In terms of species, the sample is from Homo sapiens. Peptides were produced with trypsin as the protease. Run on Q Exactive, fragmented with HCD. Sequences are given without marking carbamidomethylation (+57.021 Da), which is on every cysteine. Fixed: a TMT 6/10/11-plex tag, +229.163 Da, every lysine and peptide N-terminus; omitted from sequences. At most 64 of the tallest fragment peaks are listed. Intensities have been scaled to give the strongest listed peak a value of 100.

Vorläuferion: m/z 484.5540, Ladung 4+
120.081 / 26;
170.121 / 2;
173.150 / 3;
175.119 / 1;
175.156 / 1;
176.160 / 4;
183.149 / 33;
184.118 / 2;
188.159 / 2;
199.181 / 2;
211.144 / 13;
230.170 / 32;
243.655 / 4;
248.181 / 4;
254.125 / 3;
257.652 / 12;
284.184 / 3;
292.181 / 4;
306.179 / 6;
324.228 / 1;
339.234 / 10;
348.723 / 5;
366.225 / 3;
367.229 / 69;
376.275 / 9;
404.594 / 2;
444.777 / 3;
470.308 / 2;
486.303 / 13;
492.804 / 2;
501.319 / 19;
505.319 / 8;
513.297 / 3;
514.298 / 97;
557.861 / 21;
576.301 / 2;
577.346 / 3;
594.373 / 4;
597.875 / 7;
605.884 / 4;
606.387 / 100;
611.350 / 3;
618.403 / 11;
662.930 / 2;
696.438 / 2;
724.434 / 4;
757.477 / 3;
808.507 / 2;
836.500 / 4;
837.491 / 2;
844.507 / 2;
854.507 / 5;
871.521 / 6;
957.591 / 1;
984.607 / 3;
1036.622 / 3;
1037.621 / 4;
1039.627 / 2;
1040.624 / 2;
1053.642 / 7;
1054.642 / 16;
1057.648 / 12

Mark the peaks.
376.275 → y1
505.319 → y2
618.403 → y3
444.777 → y5++
501.319 → y6++
557.861 → y7++
606.387 → y8++
404.594 → y8+++
662.930 → y9++
367.229 → b1
184.118 → b1++
514.298 → b2
257.652 → b2++
611.350 → b3
306.179 → b3++
724.434 → b4
757.477 → y4-NH3
871.521 → y5-NH3
984.607 → y6-NH3
492.804 → y6-NH3++
597.875 → y8-NH3++
339.234 → a1
486.303 → a2
696.438 → a4
183.149 → PI-CO internal
211.144 → PI internal
324.228 → IPL internal
594.373 → PLINR internal
120.081 → imm(F)
230.170 → whole tag

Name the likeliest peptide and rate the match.
HFPIPLINRLEK - high, 99%

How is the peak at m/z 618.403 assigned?
At m/z 618.403 the ion is y3, which denotes the last 3 residues (LEK), charge 1+.